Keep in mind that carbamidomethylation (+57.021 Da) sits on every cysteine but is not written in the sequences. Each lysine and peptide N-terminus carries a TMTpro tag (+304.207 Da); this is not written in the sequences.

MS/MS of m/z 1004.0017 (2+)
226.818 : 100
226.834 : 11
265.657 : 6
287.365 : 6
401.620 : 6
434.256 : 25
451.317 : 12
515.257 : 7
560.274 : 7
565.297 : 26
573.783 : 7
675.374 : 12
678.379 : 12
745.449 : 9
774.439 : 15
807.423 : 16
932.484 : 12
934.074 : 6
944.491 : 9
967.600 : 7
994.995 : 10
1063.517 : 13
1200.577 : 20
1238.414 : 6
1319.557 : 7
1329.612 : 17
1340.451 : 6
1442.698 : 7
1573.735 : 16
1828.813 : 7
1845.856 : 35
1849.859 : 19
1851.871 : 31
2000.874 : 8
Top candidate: EMLEHMASTLAQGER, almost certain, 99%
PTMs: only the fixed ones; Explained intensity: 38%; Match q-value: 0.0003; Precursor neutral mass: 2005.989 Da; Order not fixed by the main ion series: S8-L10, A11-R15
Explained peaks: b1 = 434.256 | y5 = 560.274 | b2 = 565.297 | b7++ = 573.783 | b3 = 678.379 | b4 = 807.423 | y9 = 932.484 | b5 = 944.491 | precursor-H2O++ = 994.995 | y10 = 1063.517 | y11 = 1200.577 | y12 = 1329.612 | y13 = 1442.698 | y14 = 1573.735

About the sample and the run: The protein sample was treated with trypsin for digestion. MS instrument: Orbitrap Fusion Lumos.